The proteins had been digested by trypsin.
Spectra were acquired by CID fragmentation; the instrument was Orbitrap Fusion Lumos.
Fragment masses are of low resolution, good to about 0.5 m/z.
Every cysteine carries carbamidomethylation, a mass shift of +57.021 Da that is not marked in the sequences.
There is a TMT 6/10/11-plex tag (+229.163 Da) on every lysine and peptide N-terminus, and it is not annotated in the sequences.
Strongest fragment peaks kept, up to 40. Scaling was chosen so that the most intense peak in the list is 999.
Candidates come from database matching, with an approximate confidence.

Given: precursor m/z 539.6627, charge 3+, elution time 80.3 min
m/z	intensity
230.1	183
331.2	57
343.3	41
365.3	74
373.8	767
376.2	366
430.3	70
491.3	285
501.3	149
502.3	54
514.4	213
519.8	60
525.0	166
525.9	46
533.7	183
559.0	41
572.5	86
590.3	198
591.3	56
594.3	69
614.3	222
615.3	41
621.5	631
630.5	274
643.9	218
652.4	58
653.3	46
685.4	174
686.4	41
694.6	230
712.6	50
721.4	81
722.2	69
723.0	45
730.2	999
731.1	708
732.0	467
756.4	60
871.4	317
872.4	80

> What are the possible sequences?
  TVAIAADRVDK: 99%

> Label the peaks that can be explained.
y1 = 376.2, y2 = 491.3, y3 = 590.3, y4 2+ = 373.8, y8 2+ = 559.0, y9 2+ = 594.3, y10 2+ = 643.9, b1 = 331.2, b2 = 430.3, b3 = 501.3, b4 = 614.3, b5 = 685.4, b5 2+ = 343.3, b6 = 756.4, b7 = 871.4, b8 2+ = 514.4, b10 2+ = 621.5, precursor-H2O 3+ = 533.7, y3 M+1 = 591.3, b4 M+1 = 615.3, b5 M+1 = 686.4, b7 M+1 = 872.4